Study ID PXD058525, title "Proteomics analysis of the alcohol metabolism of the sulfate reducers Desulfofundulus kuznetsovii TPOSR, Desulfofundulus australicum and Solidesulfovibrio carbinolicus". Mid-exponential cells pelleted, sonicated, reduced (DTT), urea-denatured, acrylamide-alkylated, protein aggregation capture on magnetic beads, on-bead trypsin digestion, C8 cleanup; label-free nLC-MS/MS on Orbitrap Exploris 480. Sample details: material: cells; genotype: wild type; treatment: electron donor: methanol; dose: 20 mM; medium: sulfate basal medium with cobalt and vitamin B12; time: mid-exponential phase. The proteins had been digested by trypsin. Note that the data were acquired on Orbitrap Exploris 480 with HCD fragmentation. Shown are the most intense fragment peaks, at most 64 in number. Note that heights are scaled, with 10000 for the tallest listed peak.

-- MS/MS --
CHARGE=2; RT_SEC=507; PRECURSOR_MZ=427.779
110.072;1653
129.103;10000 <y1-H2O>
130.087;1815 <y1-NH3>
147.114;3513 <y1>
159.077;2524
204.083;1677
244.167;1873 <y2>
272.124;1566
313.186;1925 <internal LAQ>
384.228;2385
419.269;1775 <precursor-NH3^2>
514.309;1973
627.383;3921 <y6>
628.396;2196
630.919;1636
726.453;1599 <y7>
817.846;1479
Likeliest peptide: KVLAQAPK
Reliability: 99%
Modifications: none
Backbone bonds with an ion: 4 of 7
Protein match: TIGR03960 family radical SAM protein (C3Y92_12395, A0A4P6I2C5)
Location: 420-427
Neutral mass: 853.543 Da